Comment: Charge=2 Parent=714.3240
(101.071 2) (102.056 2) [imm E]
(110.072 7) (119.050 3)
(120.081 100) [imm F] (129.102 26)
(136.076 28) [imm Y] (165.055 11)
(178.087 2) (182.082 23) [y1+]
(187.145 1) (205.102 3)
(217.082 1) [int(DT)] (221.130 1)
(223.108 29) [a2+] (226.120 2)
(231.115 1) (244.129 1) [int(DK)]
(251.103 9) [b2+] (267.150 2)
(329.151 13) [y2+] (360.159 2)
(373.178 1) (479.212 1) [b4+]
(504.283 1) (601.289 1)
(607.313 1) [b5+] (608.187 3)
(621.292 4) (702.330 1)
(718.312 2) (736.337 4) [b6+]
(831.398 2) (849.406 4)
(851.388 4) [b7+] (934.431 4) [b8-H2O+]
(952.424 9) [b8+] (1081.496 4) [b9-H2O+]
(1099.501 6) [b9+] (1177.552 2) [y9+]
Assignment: SYLDKEDTFFY
P(correct): 99%
Theoretical neutral mass: 1426.6293 Da
Mass error: +2.9 ppm
Explained intensity: 75%
Bond coverage: 8 of 10
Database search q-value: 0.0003
From protein: Metastasis-associated protein MTA3 (MTA3, Q9BTC8)
Position in protein: 122-132
Taxon: Homo sapiens
Precursor neutral mass: 1426.633 Da
Stretches of unproven order: S1-Y2, L3-D4

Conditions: The sample analysed here came from Homo sapiens. Which protease was used? None; the peptides were measured undigested. Instrument | orbitrap.